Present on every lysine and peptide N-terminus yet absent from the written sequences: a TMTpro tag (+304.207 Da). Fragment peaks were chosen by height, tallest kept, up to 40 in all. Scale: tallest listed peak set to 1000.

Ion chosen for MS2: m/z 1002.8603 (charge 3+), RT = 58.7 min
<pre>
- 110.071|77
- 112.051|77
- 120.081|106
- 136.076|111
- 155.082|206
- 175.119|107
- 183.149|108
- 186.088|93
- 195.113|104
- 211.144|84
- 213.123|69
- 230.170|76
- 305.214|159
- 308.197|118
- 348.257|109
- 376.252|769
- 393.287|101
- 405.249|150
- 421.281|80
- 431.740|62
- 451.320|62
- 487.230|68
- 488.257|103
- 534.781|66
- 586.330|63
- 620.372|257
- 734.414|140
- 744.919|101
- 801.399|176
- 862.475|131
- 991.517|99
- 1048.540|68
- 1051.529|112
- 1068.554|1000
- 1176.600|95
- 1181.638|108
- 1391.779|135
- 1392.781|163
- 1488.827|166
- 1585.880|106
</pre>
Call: APFNQEGQSTGPPPLIPGLGQQGAQGR (99%)
Modified residues: only the fixed ones; Precursor mass error: -1.8 ppm; Bond coverage: 15 of 26; Protein match: pre-mRNA 3' end processing protein WDR33 (WDR33, Q9C0J8); Location: 916-942; Order not shown by the fragments: P2-F3, S9-G11, P14-L15, P17-L19, G20-Q22, G23-G26
Identified fragments:
1068.554	y11
376.252	b1
620.372	b3
155.082	int(GP)
801.399	y8
1488.827	y15
1392.781	y14 isotope
305.214	whole tag
405.249	int(PPPL)
734.414	b4
1391.779	y14
862.475	b5
308.197	int(PPL)
1051.529	y11-17
348.257	a1
1181.638	y12
183.149	int(PL-28)
175.119	y1
1585.880	y16
120.081	Imm-F
195.113	int(PP)
488.257	y5
744.919	y15^2+
991.517	b6
1176.600	b8
186.088	int(GQ)
211.144	int(PL)
421.281	int(PPLI)
487.230	int(PFNQ)
1048.540	b7
534.781	y11^2+

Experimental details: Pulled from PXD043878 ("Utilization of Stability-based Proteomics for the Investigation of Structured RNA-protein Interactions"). The sample under study is from Homo sapiens. Proteolysis: trypsin. Fragment spectra were generated by HCD and measured on Orbitrap Exploris 480.